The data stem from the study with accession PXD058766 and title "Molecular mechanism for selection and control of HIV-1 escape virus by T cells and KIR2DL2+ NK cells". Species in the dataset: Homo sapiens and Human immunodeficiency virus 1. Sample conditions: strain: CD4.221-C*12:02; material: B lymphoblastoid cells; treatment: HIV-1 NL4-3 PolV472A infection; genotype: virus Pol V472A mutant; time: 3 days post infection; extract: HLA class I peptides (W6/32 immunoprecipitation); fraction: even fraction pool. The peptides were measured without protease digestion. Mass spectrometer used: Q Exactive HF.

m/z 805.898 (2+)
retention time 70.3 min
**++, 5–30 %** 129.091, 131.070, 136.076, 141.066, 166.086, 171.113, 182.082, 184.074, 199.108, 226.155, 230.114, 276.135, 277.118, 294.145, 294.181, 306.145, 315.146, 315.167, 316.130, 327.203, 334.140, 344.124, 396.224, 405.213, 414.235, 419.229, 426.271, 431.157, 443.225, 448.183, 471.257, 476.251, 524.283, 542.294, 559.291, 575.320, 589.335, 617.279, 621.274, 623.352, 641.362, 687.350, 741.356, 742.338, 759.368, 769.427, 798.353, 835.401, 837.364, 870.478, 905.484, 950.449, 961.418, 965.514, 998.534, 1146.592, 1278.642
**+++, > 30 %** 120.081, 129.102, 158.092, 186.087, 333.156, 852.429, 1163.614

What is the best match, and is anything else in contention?
NAFDPTLPKTMTQF (prob. 99%)

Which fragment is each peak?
[(852.429, "y7"), (1163.614, "y10"), (120.081, "imm. F"), (186.087, "b2"), (158.092, "a2"), (333.156, "b3"), (448.183, "b4"), (687.350, "internal-PKTMTQ"), (1278.642, "y11"), (759.368, "b7"), (226.155, "internal-PK"), (166.086, "y1"), (276.135, "y2-18"), (965.514, "y8"), (559.291, "internal-PKTMT"), (431.157, "b4-17"), (230.114, "internal-TQ"), (277.118, "y2-17"), (171.113, "internal-PT-28"), (334.140, "internal-AFD"), (835.401, "y7-17"), (316.130, "b3-17"), (741.356, "b7-18"), (294.145, "y2"), (1146.592, "y10-17"), (315.146, "b3-18"), (199.108, "internal-PT"), (742.338, "b7-17"), (327.203, "internal-PKT")]